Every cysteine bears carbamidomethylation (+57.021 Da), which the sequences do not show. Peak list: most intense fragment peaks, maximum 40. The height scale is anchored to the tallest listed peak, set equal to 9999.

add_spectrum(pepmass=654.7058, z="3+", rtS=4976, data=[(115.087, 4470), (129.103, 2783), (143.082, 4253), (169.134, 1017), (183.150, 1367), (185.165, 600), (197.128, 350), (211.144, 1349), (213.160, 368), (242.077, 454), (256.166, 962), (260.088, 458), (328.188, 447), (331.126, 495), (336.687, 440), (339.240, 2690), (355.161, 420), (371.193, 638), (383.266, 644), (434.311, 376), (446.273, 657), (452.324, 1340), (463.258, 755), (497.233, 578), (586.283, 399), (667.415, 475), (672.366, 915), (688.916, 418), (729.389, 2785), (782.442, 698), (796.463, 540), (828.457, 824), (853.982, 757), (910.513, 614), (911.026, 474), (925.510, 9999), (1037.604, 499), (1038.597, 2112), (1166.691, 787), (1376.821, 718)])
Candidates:
1) (+43.01)-VLDSGAPIKIPVGPETLGR (confidence 0.99)
Taxon: Homo sapiens
Neutral mass: 1961.096 Da
Order not fixed by the main ion series: S4-A6, P7-I8, P14-E15, T16-R19
Fragment assignments: y4 446.27; y6 672.37; y6++ 336.69; y7 729.39; y8 828.46; y9 925.51; y9++ 463.26; y10 1038.60; y11 1166.69; y13 1376.82; y13++ 688.92; y16++ 796.46; y17++ 853.98; y18++ 910.51; b1 143.08; b2 256.17; b3 371.19; b6 586.28; b10 1037.60; b5-H2O 497.23; a1 115.09; internal-PV-CO 169.13; internal-PI-CO 183.15; internal-PV 197.13; internal-PI 211.14; internal-DSG-H2O 242.08; internal-DSG 260.09; internal-DSGA 331.13; internal-PIK 339.24; internal-PIKI 452.32

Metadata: The biological material was derived from Homo sapiens. Protease for the digest: trypsin. Ions fragmented via HCD.